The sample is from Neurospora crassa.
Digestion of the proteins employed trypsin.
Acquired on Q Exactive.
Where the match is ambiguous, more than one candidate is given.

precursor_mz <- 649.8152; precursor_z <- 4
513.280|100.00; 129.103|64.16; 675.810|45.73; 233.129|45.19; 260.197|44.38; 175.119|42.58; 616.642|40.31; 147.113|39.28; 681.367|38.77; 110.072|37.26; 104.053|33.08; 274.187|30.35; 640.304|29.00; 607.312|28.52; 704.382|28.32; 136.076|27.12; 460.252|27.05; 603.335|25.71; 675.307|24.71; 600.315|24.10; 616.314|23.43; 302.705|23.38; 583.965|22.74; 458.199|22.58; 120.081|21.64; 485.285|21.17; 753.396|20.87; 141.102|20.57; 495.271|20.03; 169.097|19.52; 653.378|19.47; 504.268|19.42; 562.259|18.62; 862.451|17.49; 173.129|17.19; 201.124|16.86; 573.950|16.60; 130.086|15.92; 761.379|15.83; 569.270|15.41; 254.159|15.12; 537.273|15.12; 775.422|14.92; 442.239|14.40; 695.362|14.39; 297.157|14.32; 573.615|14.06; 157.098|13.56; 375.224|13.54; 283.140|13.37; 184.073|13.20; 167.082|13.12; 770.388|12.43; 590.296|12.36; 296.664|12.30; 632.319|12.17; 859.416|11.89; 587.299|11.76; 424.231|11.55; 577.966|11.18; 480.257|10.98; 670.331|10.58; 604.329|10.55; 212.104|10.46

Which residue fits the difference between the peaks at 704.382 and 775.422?
A gap of 71.040 fits alanine (A), residue mass 71.037.

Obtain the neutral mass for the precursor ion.
Applying (m/z − 1.00728) × 4 yields 2595.232 Da.

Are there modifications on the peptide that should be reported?
Yes, it has phosphorylation on S15.

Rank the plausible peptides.
* RTPSAPAPAQHNELS[Phospho]PSATVEDLK | 98%

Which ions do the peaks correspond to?
110.072 H immonium | 129.103 y1-H2O | 130.086 y1-NH3 | 147.113 y1 | 260.197 y2 | 296.664 b6-H2O++ | 297.157 b6-NH3++ | 375.224 y3 | 424.231 b4-H2O | 442.239 b4 | 480.257 y9++ | 485.285 a5 | 495.271 b5-H2O | 504.268 y4 | 513.280 b5 | 603.335 y5 | 653.378 a7 | 670.331 b13-H2O++ | 675.810 y12-H2O++ | 681.367 b7 | 704.382 y6 | 770.388 b15-H3PO4++ | 775.422 y7 | 862.451 y8

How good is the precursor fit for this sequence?
The expected m/z is 649.8155, making the error -0.5 ppm.

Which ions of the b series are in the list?
b4, b5 and b7.

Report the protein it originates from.
CBM21 domain-containing protein (NCU08779, U9W3Q8), residues 60 to 83.

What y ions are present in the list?
y1, y2, y3, y4, y5, y6, y7, y8 and y9.